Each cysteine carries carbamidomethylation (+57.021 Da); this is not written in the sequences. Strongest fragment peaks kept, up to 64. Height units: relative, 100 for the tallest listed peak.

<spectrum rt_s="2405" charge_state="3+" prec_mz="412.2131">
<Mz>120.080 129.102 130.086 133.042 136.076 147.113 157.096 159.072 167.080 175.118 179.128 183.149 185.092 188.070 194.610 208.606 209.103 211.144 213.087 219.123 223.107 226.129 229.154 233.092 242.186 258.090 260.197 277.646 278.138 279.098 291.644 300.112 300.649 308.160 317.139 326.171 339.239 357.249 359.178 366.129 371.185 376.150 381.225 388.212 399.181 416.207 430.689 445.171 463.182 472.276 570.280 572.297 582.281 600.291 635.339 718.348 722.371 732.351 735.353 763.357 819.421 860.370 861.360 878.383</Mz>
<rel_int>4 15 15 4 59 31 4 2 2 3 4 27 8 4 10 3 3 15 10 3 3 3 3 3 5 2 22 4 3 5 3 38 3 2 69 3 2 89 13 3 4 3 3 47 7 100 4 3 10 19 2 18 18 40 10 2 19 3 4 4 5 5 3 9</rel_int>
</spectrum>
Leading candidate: CRVPSYDPLK (0.99)
Modifications: only the fixed ones; Theoretical neutral mass: 1233.6176 Da; Intensity explained: 90%; Backbone bonds with an ion: 8 of 9; Observed mass: 1233.617 Da; Residues whose order the peaks leave open: C1-R2
Matched peaks:
- 147.113: y1
- 260.197: y2
- 357.249: y3
- 179.128: y3++
- 472.276: y4
- 635.339: y5
- 722.371: y6
- 819.421: y7
- 317.139: b2
- 159.072: b2++
- 416.207: b3
- 208.606: b3++
- 600.291: b5
- 300.649: b5++
- 763.357: b6
- 878.383: b7
- 129.102: y1-H2O
- 130.086: y1-NH3
- 242.186: y2-H2O
- 339.239: y3-H2O
- 300.112: b2-NH3
- 399.181: b3-NH3
- 582.281: b5-H2O
- 291.644: b5-H2O++
- 860.370: b7-H2O
- 861.360: b7-NH3
- 430.689: b7-H2O++
- 133.042: a1
- 388.212: a3
- 572.297: a5
- 157.096: int. PS-CO
- 167.080: int. PS-H2O
- 183.149: int. PL-CO
- 185.092: int. PS
- 211.144: int. PL
- 213.087: int. DP
- 279.098: int. YD
- 326.171: int. DPL
- 366.129: int. SYD
- 376.150: int. YDP
- 463.182: int. PSYD
- 136.076: imm. Y

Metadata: Biological source: Homo sapiens. The sample: clinical group: histologically normal; time: adult; material: ovary; extract: basic reversed-phase peptide fractionation; method: basic reversed-phase fractionation, LTQ Orbitrap Elite; fraction: 03. The protease used was trypsin. Fragmentation used: HCD.